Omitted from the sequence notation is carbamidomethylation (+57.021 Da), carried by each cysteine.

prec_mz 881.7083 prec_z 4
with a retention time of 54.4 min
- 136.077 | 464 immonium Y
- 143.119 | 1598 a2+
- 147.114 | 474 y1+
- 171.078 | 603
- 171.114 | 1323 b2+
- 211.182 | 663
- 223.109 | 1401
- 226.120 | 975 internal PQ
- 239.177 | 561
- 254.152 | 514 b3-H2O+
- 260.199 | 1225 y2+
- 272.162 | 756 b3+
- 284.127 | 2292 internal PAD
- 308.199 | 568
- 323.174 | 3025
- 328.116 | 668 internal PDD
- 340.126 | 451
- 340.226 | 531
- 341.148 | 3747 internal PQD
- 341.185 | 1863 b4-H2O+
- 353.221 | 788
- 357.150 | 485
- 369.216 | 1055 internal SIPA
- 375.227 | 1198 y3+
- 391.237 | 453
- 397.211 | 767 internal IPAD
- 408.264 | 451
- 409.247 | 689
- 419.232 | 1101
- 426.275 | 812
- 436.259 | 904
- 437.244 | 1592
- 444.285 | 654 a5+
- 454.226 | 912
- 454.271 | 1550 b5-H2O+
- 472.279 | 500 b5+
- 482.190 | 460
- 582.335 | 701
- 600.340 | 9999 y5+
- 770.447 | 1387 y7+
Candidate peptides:
1. GLTSIPADIPDDATTLYLQNNQINNAGIPQDLK [90%]
PTMs: none; Cleavages seen: 8 of 32; Measured neutral mass: 3522.804 Da; Order taken from the database: G1-L2, S4-I5, P6-A26, G27-I28, P29-Q30

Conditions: In terms of species, the sample is from Homo sapiens. Cleaved with trypsin. Fragmentation technique: HCD.